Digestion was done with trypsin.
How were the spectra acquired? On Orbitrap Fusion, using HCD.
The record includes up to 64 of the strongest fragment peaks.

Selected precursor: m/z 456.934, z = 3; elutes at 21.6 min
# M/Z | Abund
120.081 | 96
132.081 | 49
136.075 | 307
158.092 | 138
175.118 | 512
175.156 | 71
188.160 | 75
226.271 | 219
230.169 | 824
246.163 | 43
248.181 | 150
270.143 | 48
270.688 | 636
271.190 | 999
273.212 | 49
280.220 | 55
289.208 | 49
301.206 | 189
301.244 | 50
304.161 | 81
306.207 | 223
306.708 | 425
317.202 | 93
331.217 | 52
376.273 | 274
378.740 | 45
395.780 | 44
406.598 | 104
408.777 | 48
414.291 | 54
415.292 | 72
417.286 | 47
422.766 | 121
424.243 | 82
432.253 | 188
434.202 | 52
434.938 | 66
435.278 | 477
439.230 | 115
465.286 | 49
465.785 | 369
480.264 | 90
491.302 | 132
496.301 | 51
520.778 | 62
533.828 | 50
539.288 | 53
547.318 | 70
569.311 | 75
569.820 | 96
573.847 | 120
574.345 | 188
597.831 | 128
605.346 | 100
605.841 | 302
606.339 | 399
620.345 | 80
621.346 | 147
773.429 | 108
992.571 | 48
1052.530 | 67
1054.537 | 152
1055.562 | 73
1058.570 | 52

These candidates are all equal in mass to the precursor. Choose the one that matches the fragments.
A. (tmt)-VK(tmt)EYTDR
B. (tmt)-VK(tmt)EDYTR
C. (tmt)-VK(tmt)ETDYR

Final answer: B, (tmt)-VK(tmt)EDYTR.

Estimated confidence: very likely, 85%
Interpreted peaks: imm Y (136.075), y1-NH3+ (158.092), y1+ (175.118), intact tag (230.169), a1+ (301.244), y3+ (439.230), b4++ (465.785), y6++ (520.778), b5++ (547.318), b6++ (597.831)